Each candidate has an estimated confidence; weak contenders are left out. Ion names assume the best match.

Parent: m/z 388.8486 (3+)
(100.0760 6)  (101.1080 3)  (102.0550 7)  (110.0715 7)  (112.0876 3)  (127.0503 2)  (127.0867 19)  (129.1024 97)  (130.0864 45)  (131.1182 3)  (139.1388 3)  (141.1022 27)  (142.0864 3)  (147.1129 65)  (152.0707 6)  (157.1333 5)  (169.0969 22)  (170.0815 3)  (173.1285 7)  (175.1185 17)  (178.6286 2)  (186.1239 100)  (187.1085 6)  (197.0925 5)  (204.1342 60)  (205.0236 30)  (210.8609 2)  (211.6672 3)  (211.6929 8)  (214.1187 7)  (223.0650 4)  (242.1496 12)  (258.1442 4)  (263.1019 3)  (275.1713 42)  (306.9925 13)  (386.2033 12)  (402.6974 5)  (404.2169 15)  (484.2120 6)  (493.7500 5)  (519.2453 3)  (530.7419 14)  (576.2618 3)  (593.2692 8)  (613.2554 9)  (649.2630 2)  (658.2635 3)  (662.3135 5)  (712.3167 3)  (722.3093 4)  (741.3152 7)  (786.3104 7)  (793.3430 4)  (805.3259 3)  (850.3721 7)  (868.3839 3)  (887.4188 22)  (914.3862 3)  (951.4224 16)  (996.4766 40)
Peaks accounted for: y1 147.1129 | y2 204.1342 | y3 275.1713 | y4 404.2169 | y5 519.2453 | y7++ 402.6974 | y8 951.4224 | b2 214.1187 | y1-H2O 129.1024 | y1-NH3 130.0864 | y2-NH3 187.1085 | y3-NH3 258.1442 | y4-H2O 386.2033 | y8-CH4SO 887.4188 | b2-NH3 197.0925 | a2 186.1239 | imm. K 101.1080 | imm. E 102.0550 | imm. R-NH3 112.0876
Call: NVM(ox)REDEAGK
Confidence: confident
Modified residues: oxidation on M3; Molecular formula: C45H77N15O19S; Calculated mass: 1163.5241 Da; Precursor error: -0.1 ppm; Intensity explained: 60%; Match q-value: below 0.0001; Taxon: Bacillus subtilis

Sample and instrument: Material from Bacillus subtilis subsp. subtilis str. 168 was analysed. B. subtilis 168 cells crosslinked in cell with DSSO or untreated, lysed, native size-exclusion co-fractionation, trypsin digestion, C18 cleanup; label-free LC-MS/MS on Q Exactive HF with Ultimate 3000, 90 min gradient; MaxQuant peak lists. The proteins underwent trypsin digestion.